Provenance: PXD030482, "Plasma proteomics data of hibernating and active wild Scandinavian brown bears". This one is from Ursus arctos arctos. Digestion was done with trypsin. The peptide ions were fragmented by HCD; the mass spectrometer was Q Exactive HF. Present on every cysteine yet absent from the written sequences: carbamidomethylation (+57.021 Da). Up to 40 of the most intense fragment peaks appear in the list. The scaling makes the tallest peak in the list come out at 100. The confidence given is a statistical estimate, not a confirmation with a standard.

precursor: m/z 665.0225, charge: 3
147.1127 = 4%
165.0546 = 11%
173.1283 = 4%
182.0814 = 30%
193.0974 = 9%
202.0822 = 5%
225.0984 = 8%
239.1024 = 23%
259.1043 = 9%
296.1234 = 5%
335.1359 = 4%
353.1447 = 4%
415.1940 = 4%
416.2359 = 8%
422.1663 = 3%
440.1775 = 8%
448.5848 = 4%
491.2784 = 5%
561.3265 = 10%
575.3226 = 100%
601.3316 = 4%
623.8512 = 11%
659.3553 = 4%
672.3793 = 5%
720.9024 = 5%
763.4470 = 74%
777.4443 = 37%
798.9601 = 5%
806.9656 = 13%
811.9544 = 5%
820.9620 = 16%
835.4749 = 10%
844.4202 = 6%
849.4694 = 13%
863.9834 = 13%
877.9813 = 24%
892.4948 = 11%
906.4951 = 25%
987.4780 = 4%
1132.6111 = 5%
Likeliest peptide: REEVPTLRPAPPPISGGGY (0.99)
Calculated monoisotopic mass: 1992.0429 Da; Intensity explained: 65%; Bond coverage: 11 of 18; From protein: Fibrinogen beta chain (FGB, A0A8M1FDK5); Position in protein: 134-152; Peptide ends: one end was not made by the enzyme
Matched peaks: 182.0814 y1; 202.0822 SGG internal; 239.1024 y2; 259.1043 SGGG internal; 296.1234 y3; 335.1359 y4-H2O; 353.1447 y4; 415.1940 b3; 422.1663 y5-H2O; 440.1775 y5; 491.2784 b8++; 575.3226 b10++; 623.8512 b11++; 672.3793 b12++; 720.9024 b13++; 777.4443 b14++; 811.9544 b15-H2O++; 820.9620 b15++; 844.4202 y9; 849.4694 b16++; 877.9813 b17++; 906.4951 b18++; 1132.6111 b10-NH3